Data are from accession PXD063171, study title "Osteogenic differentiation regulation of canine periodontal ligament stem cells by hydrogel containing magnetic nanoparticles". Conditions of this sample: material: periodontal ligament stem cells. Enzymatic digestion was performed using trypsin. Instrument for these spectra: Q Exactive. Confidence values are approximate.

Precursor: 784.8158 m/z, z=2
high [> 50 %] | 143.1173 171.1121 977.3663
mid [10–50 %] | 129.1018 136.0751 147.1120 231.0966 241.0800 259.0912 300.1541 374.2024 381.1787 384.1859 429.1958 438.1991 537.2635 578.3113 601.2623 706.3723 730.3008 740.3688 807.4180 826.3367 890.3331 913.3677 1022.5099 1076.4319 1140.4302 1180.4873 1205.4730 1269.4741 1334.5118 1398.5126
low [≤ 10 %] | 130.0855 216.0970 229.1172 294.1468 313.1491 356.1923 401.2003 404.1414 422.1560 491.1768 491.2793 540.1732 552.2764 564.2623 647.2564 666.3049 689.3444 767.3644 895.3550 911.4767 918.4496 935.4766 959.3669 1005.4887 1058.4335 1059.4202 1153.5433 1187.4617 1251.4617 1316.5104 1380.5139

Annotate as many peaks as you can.
y1 +K (147.1120) | y2 +M(+15.99) (294.1468) | y3 +S (381.1787) | y4 +G (438.1991) | y5 +Y (601.2623) | y6 +E (730.3008) | y7 +C(+57.02) (890.3331) | y8 +S (977.3663) | y9 +Y (1140.4302) | y10 +E (1269.4741) | y11 +E (1398.5126) | b2 +AV (171.1121) | b3 +E (300.1541) | b4 +E (429.1958) | y1-18 (129.1018) | y1-17 (130.0855) | y4-64 (374.2024) | y5-64 (537.2635) | y6-64 (666.3049) | y7-64 (826.3367) | y8-64 (913.3677) | y9-64 (1076.4319) | y10-64 (1205.4730) | y10-18 (1251.4617) | y11-64 (1334.5118) | y11-18 (1380.5139) | a2 (143.1173) | a4 (401.2003) | int(VE) (229.1172) | int(EE-28) (231.0966) | int(EE-18) (241.0800) | int(EE) (259.0912) | int(EEY-18) (404.1414) | int(EEY) (422.1560) | int(EYSC(+57.02)) (540.1732) | Imm-Y (136.0751)

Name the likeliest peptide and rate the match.
AVEEYSC(+57.02)EYGSM(+15.99)K - near certain

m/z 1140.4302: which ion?
Ion: y9. m/z: 1140.4302. Corresponds to the last 9 residues (YSCEYGSMK), charge 1+.

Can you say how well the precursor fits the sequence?
The expected m/z is 784.8158, making the error 0.0 ppm.

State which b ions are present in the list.
b2, b3 and b4.